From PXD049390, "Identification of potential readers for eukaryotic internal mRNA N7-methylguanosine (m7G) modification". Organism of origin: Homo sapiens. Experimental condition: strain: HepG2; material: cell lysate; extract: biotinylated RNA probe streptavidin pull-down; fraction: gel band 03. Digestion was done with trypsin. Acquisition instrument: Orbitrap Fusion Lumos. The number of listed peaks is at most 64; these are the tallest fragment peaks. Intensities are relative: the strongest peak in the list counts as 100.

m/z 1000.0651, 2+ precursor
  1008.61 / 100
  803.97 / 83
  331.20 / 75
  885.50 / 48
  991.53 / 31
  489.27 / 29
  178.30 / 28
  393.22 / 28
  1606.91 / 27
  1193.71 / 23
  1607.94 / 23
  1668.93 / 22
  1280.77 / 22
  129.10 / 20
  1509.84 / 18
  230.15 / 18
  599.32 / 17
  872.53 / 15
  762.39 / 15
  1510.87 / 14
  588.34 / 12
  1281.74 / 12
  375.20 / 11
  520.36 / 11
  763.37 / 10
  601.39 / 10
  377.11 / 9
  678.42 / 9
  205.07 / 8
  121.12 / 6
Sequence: TKYPTQSGKPPLLVSAPSK
Estimated confidence: 0.99
Modified residues: none; Elemental formula: C91H151N23O27; Calculated monoisotopic mass: 1998.1150 Da; Precursor mass error: +0.3 ppm; Matched intensity: 79%; Cleavages seen: 9 of 18; From protein: ATP-dependent RNA helicase DDX24 (DDX24, Q9GZR7); Protein positions: 807-825; Neutral mass: 1998.116 Da
Fragment matches:
  1008.61 / 100 <y(10)>
  803.97 / 83 <y(16)++>
  331.20 / 75 <y(3)>
  885.50 / 48 <y(17)++>
  991.53 / 31 <b(9)>
  489.27 / 29 <y(5)>
  178.30 / 28 <unknown>
  393.22 / 28 <b(3)>
  1606.91 / 27 <y(16)>
  1193.71 / 23 <y(12)>
  1607.94 / 23 <unknown>
  1668.93 / 22 <b(16)>
  1280.77 / 22 <y(13)>
  129.10 / 20 <y(1)-H2O>
  1509.84 / 18 <y(15)>
  230.15 / 18 <b(2)>
  599.32 / 17 <int. PTQSGK>
  872.53 / 15 <unknown>
  762.39 / 15 <unknown>
  1510.87 / 14 <b(14)>
  588.34 / 12 <y(6)>
  1281.74 / 12 <unknown>
  375.20 / 11 <b(3)-H2O>
  520.36 / 11 <unknown>
  763.37 / 10 <unknown>
  601.39 / 10 <unknown>
  377.11 / 9 <unknown>
  678.42 / 9 <unknown>
  205.07 / 8 <unknown>
  121.12 / 6 <unknown>